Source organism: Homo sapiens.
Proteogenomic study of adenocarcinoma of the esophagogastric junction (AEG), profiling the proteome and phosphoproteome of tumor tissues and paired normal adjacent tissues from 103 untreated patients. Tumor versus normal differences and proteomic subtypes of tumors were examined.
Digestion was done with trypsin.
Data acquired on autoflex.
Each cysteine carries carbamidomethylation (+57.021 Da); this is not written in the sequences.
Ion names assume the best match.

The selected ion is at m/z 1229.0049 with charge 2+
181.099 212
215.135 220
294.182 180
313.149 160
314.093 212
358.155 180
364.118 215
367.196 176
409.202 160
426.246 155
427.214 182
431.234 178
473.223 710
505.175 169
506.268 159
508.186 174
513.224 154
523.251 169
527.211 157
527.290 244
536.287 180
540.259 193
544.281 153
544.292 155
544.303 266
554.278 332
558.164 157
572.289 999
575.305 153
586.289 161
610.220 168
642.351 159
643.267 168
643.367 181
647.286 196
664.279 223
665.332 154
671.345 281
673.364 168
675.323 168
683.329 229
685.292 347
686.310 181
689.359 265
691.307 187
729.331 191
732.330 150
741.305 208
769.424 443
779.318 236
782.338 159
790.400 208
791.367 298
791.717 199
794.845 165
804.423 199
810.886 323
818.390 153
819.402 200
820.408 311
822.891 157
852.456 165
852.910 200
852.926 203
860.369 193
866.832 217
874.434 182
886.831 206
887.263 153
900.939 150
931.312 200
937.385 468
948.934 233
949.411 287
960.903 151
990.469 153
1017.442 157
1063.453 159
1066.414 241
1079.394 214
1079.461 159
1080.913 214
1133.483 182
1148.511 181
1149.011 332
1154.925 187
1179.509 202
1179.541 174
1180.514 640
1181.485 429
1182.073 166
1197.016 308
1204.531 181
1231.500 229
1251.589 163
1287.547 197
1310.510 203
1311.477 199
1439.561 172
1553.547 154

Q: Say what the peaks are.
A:
  572.289 b5
  473.223 b4
  937.385 y9
  554.278 b5-H2O
  1066.414 y10
  779.318 y7
  664.279 y6
  215.135 b2
  790.400 a7
  1310.510 y12
  508.186 y5
  1439.561 y13
  313.149 y4-H3PO4
  544.292 a5
  818.390 b7

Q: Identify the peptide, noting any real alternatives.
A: TLEEVVM[Oxidation]AEEEDEGTDRPGS[Phospho]PA (0.99)

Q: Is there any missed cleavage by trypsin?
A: None were missed.